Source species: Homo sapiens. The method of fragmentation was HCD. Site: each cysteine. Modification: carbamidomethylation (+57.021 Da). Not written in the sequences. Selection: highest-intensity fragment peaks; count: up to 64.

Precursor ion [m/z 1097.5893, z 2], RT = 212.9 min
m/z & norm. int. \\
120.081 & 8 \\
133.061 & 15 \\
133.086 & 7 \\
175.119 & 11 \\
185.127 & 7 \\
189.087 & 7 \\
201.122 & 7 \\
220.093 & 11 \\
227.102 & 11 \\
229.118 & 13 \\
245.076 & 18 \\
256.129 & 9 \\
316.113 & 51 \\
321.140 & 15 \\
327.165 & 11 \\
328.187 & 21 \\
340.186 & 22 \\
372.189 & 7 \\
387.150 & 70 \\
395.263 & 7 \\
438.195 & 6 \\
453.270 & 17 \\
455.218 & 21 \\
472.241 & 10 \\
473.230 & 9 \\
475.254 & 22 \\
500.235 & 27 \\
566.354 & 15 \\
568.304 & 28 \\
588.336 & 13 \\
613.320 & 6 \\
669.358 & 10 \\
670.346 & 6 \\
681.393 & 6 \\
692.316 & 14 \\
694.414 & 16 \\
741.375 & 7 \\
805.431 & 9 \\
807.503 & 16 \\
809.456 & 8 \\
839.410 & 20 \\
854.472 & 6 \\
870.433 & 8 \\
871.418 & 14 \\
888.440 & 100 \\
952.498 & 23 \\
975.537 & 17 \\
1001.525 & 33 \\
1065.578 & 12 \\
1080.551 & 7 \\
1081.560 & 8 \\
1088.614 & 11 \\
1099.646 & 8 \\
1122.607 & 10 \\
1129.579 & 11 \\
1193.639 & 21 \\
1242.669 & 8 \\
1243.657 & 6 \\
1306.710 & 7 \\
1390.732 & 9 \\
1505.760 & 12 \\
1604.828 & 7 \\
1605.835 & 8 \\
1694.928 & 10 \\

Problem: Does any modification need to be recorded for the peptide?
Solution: No, nothing to report.

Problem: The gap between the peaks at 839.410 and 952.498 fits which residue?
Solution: Peak-to-peak difference 113.088; matches leucine or isoleucine (L/I), residue mass 113.084.

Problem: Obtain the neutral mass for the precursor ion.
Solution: 2193.164 Da, i.e. (m/z − 1.00728) × 2.

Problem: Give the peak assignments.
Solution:
133.061	y1
185.127	AL internal
189.087	TS internal
220.093	y2
227.102	PE internal
245.076	b2
316.113	b3
321.140	y3
340.186	LPE internal
372.189	GSNL internal
387.150	b4
453.270	LPEL internal
472.241	a5
500.235	b5
566.354	PELLL internal
568.304	PVGSNL internal
692.316	y7
839.410	b8
870.433	y9-H2O
871.418	y9-NH3
888.440	y9
952.498	b9
1001.525	y10
1065.578	b10
1122.607	b11
1129.579	y12
1193.639	b12
1242.669	y13
1694.928	y17

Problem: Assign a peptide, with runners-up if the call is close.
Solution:
  DEAALPELLLGALPVGSNLTSN [almost certain]

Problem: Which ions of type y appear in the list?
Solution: y1, y2, y3, y7, y9, y10, y12, y13 and y17.

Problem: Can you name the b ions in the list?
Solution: b2, b3, b4, b5, b8, b9, b10, b11 and b12.